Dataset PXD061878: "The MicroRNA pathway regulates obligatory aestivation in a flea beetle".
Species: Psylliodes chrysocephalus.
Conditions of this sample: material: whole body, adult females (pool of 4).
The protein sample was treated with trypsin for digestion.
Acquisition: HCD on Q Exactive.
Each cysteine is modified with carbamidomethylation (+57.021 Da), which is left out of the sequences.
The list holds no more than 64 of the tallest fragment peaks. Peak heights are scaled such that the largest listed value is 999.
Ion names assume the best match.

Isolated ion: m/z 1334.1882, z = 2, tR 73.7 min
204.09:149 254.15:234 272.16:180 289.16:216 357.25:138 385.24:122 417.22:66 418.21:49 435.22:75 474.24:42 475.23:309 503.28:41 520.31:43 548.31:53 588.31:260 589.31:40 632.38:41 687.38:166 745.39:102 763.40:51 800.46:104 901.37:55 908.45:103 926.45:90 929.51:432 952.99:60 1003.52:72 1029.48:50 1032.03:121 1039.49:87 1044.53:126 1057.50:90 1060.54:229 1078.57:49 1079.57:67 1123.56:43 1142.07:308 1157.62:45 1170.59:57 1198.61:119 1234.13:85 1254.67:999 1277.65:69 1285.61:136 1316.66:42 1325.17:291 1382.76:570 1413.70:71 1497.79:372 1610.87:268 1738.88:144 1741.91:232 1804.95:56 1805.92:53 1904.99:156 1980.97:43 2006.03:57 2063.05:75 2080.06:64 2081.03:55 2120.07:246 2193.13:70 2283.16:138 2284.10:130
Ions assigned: 254.15 -> b3-H2O, 272.16 -> b3, 289.16 -> y3, 357.25 -> a4, 385.24 -> b4, 418.21 -> y4, 435.22 -> int SAIY, 475.23 -> y5, 520.31 -> a5, 548.31 -> b5, 588.31 -> y6, 687.38 -> y7, 745.39 -> b8-H2O, 763.40 -> b8, 800.46 -> y8, 908.45 -> b9-H2O, 929.51 -> y9, 952.99 -> y17²⁺, 1003.52 -> y18²⁺, 1032.03 -> y19²⁺, 1039.49 -> b10-H2O, 1044.53 -> y10, 1057.50 -> b10, 1060.54 -> y20²⁺, 1142.07 -> y21²⁺, 1157.62 -> y11, 1170.59 -> b11, 1198.61 -> y22²⁺, 1234.13 -> y23²⁺, 1254.67 -> y12, 1277.65 -> y24²⁺, 1285.61 -> b12, 1382.76 -> y13, 1413.70 -> b13, 1497.79 -> y14, 1610.87 -> y15, 1738.88 -> b16, 1741.91 -> y16, 1904.99 -> y17, 2006.03 -> y18, 2063.05 -> y19, 2080.06 -> b19, 2120.07 -> y20, 2193.13 -> b20
Top hit: LSAIYGGTYMLDKPIDEIVLGEGGR (99%)
Monoisotopic mass: 2666.3626 Da | Precursor error: -0.3 ppm | Cleavages seen: 22 of 24 | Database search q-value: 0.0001 | Taxon: Psylliodes chrysocephalus | Neutral mass: 2666.362 Da | Residues the ladder does not order: G23-R25